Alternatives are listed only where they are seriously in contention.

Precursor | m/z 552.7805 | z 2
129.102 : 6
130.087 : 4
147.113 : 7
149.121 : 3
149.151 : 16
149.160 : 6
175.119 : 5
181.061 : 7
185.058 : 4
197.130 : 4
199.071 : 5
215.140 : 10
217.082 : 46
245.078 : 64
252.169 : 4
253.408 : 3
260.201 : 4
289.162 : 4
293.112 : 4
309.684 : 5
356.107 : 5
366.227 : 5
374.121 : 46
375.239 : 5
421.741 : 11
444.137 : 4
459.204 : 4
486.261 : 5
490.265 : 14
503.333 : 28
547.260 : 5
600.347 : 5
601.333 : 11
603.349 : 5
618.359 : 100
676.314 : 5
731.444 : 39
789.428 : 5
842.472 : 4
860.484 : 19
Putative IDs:
1. DEEIDSIRK, very high
Elemental formula: C45H77N13O19
Precursor error: +0.5 ppm
Protein: Paramyosin (MEDL_24660, A0A8S3RM96)
Protein positions: 506-514
Taxon: Mytilus edulis
Measured neutral mass: 1103.546 Da
Stretches of unproven order: D1-E2, S6-R8
Assignments:
129.102 : 6 (y1-H2O)
130.087 : 4 (y1-NH3)
147.113 : 7 (y1)
149.121 : 3 (?)
149.151 : 16 (?)
149.160 : 6 (?)
175.119 : 5 (?)
181.061 : 7 (?)
185.058 : 4 (?)
197.130 : 4 (?)
199.071 : 5 (?)
215.140 : 10 (?)
217.082 : 46 (a2)
245.078 : 64 (b2)
252.169 : 4 (y4 2+)
253.408 : 3 (?)
260.201 : 4 (?)
289.162 : 4 (?)
293.112 : 4 (?)
309.684 : 5 (y5 2+)
356.107 : 5 (b3-H2O)
366.227 : 5 (y6 2+)
374.121 : 46 (b3)
375.239 : 5 (?)
421.741 : 11 (y7-H2O 2+)
444.137 : 4 (?)
459.204 : 4 (?)
486.261 : 5 (y8-H2O 2+)
490.265 : 14 (?)
503.333 : 28 (y4)
547.260 : 5 (?)
600.347 : 5 (y5-H2O)
601.333 : 11 (y5-NH3)
603.349 : 5 (?)
618.359 : 100 (y5)
676.314 : 5 (?)
731.444 : 39 (y6)
789.428 : 5 (?)
842.472 : 4 (y7-H2O)
860.484 : 19 (y7)

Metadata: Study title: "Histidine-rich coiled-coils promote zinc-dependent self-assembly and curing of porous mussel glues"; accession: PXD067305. The material is from Mytilus edulis. Protease used: trypsin. The mass spectrometer was Orbitrap Fusion.